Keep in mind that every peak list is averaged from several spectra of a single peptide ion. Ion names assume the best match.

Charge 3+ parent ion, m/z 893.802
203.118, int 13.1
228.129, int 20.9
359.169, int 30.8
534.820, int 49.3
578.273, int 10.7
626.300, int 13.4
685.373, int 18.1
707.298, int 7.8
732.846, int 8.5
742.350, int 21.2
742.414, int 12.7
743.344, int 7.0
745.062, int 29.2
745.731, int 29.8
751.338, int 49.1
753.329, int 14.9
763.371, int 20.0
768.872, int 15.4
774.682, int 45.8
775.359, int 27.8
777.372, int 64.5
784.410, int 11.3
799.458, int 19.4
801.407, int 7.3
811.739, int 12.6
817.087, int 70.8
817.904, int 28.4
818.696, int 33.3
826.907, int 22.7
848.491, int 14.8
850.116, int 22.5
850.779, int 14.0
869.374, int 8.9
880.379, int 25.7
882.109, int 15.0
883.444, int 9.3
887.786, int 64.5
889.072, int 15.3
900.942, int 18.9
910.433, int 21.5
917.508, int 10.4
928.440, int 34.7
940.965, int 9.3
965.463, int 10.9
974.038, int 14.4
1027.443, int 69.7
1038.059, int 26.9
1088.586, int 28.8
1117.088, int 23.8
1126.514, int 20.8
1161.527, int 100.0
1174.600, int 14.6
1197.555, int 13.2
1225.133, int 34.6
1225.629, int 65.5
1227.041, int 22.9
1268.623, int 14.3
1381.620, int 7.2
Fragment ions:
| m/z | ion |
|---|---|
| 203.118 | a2 |
| 534.820 | y10^2 |
| 685.373 | y12^2 |
| 799.458 | y8 |
| 817.087 | y22^3 |
| 850.116 | y23^3 |
| 887.786 | p-H2O^3 |
| 940.965 | b16^2 |
| 1038.059 | y18^2 |
| 1088.586 | y19^2 |
| 1117.088 | y20^2 |
| 1174.600 | y21^2 |
| 1197.555 | b11 |
| 1225.133 | y22^2 |
| 1225.629 | y22^2 13C |
Rank 1: MVTDGTENHLVLWDLRPLGLTGNK
Confidence: fairly high
Modifications: none | Molecular formula: C118H191N33O36S | Monoisotopic mass: 2678.3850 Da | Explained intensity: 32% | Bonds covered: 10 of 23 | Residues the ladder does not order: E7-V11, W13-D14, L15-R16, P17-K24

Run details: Sample source (organism): Zea mays. Ions fragmented via CID.